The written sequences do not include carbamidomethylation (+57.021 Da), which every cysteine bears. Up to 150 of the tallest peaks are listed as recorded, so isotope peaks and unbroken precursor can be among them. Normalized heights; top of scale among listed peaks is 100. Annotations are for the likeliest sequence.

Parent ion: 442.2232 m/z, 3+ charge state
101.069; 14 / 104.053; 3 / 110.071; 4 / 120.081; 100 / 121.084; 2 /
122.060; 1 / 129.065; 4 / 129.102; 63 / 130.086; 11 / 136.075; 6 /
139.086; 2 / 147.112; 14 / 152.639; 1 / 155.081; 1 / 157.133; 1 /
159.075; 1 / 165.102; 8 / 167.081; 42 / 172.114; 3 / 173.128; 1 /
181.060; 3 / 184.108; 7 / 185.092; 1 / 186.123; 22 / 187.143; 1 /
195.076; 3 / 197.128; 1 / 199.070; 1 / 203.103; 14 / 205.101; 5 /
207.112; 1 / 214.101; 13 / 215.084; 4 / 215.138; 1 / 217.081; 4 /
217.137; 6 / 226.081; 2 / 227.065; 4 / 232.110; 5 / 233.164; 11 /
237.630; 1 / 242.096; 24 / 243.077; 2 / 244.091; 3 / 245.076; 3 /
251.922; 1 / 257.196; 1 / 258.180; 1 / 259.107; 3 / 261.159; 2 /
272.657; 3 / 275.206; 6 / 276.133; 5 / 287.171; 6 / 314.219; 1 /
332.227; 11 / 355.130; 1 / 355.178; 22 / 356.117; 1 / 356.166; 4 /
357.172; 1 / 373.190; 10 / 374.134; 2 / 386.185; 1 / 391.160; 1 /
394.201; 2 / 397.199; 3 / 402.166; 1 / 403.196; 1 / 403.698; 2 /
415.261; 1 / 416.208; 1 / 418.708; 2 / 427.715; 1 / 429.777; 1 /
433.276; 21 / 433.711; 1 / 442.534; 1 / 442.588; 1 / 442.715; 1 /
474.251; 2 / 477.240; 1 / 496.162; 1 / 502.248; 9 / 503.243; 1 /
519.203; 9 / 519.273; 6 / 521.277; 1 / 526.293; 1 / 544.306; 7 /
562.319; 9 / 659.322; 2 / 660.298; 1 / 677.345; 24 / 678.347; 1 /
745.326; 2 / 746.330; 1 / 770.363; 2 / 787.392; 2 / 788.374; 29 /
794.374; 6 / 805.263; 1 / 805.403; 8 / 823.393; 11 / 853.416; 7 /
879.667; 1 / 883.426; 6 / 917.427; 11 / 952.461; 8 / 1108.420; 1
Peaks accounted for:
mz,ion
147.112,y1 +K
275.206,y2 +K
332.227,y3 +G
433.276,y4 +T
562.319,y5 +E
677.345,y6 +D
805.403,y7 +Q
952.461,y8 +F
373.190,b3 +QML
129.102,y1-H2O
130.086,y1-NH3
257.196,y2-H2O
258.180,y2-NH3
314.219,y3-H2O
415.261,y4-H2O
544.306,y5-H2O
272.657,y5-H2O++
787.392,y7-H2O
788.374,y7-NH3
394.201,y7-H2O++
242.096,b2-H2O
243.077,b2-NH3
355.178,b3-H2O
356.166,b3-NH3
502.248,b4-H2O
745.326,b6-H2O
101.069,a1
232.110,a2
159.075,TG internal
186.123,GK internal
217.081,DE-CO internal
227.065,DE-H2O internal
233.164,LF-CO internal
244.091,QD internal
245.076,DE internal
261.159,LF internal
276.133,FQ internal
287.171,TGK internal
391.160,FQD internal
104.053,M immonium
120.081,F immonium
121.084,F immonium M+1
357.172,b3-NH3 M+1
678.347,y6 M+1
746.330,b6-H2O M+1
Putative peptide: QMLFQDETGKK
Posterior probability: 0.99
Mods: none
Mass error: -1.1 ppm
Share of listed intensity explained: 67%
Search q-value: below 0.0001
Protein: HAMP domain-containing protein (HMPREF9195_01860, A0AA87TEF3)
Location: 263-273
Precursor neutral mass: 1323.648 Da
Order not fixed by the main ion series: Q1-L3

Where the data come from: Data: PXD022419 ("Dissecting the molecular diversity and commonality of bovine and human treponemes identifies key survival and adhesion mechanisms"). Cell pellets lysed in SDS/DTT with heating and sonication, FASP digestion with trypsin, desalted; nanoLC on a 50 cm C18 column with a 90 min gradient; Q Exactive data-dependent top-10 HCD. Sample details: material: cell pellet. Cleavage enzyme: trypsin. What were the spectra measured on? Q Exactive.